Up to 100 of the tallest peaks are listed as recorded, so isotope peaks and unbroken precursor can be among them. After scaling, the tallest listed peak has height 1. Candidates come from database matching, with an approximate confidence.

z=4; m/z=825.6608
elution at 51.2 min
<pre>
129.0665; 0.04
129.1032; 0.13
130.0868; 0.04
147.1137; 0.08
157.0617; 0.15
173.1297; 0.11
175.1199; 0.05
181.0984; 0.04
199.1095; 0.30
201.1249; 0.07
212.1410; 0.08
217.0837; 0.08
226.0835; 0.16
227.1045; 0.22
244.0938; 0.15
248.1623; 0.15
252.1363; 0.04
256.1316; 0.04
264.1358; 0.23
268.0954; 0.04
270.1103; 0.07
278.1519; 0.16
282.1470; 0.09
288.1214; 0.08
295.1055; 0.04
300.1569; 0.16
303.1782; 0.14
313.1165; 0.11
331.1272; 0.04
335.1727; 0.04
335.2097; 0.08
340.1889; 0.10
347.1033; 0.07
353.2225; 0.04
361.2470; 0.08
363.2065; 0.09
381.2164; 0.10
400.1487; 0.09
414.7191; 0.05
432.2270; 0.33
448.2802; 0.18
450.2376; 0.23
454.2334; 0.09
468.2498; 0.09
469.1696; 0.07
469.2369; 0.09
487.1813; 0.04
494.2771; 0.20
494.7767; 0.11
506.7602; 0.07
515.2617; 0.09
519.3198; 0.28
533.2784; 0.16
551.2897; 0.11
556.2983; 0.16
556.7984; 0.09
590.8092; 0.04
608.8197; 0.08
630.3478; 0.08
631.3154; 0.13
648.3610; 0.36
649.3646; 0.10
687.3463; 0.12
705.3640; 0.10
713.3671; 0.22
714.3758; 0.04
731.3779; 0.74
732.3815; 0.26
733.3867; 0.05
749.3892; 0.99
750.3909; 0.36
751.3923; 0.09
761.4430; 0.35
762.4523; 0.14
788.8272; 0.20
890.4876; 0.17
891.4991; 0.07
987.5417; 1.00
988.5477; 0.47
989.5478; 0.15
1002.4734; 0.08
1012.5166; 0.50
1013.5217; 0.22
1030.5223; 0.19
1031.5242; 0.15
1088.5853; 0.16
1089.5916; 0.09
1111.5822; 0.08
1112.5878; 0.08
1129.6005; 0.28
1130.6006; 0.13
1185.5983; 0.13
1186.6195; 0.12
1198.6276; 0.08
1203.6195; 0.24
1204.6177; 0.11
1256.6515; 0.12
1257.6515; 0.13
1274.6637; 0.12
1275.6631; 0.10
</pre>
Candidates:
1. TPTPGPPTPPSVSSSSSSSSSLADTPEIEASLTK (prob. 99%)
Elemental formula: C139H227N35O57 | Monoisotopic mass: 3298.5940 Da | Precursor mass error: +6.1 ppm | Organism: Homo sapiens
Peak identities: 987.54 y9 | 749.39 b8 | 731.38 b8-H2O | 1012.52 b11-H2O | 988.55 y9 isotope | 750.39 b8 isotope | 648.36 y6 | 761.44 y7 | 199.11 b2 | 519.32 y5 | 1129.60 b12 | 732.38 b8-H2O isotope | 1203.62 y11 | 450.24 internal-PTPGP | 1013.52 b11-H2O isotope | 227.10 internal-PE | 494.28 y9++ | 1030.52 b11 | 448.28 y4 | 890.49 y8 | 300.16 b3 | 1088.59 y10 | 533.28 b6-H2O | 248.16 y2 | 989.55 y9 2nd isotope | 1031.52 b11 isotope | 762.45 y7 isotope | 1130.60 b12 isotope | 129.10 y1-H2O | 1185.60 y11-H2O | 1257.65 y12-H2O isotope | 1274.66 y12 | 1256.65 y12-H2O | 173.13 internal-SL-CO | 494.78 y9++ isotope | 1204.62 y11 isotope | 551.29 b6 | 1275.66 y12 isotope | 340.19 internal-PEI | 381.22 internal-PPSV | 649.36 y6 isotope | 454.23 b5 | 468.25 internal-PPSVS | 1089.59 y10 isotope | 282.15 b3-H2O | 751.39 b8 2nd isotope | 630.35 y6-H2O | 1112.59 b12-H2O isotope | 217.08 internal-DT | 147.11 y1 | 1111.58 b12-H2O | 288.12 internal-ADT | 1198.63 b13-H2O | 361.25 y3 | 201.12 internal-SL | 270.11 internal-ADT-H2O | 891.50 y8 isotope | 733.39 b8-H2O 2nd isotope | 130.09 y1-NH3 | 256.13 internal-TPG | 252.14 internal-PGP | 181.10 b2-H2O

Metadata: Sample from Homo sapiens. The sample was digested using trypsin. The fragments were produced by HCD.